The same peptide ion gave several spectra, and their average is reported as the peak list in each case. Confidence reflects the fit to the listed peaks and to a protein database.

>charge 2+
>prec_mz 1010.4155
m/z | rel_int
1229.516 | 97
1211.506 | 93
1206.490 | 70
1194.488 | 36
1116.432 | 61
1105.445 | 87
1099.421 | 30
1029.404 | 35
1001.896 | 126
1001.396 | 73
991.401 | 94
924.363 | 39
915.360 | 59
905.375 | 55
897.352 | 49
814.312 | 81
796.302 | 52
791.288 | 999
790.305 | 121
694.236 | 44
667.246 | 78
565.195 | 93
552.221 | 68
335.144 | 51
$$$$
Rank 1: ATSYEDFTNSLPEN(+0.98)DC(+57.02)R
Assignment confidence: secure
PTMs: deamidation on N14 and carbamidomethylation on C16
Theoretical neutral mass: 2018.8164 Da
Cleavages seen: 11 of 16
Peaks accounted for: 335.144 y2, 552.221 b5, 565.195 y4, 667.246 b6, 694.236 y5, 790.305 y13-H2O++, 791.288 y6, 796.302 b7-H2O, 814.312 b7, 897.352 b8-H2O, 915.360 b8, 924.363 y15++, 991.401 y8, 1001.396 parent-H2O++, 1001.896 parent-NH3++, 1029.404 b9, 1105.445 y9, 1116.432 b10, 1206.490 y10, 1211.506 b11-H2O, 1229.516 b11

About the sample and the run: Sample from Zea mays. Ions fragmented via CID.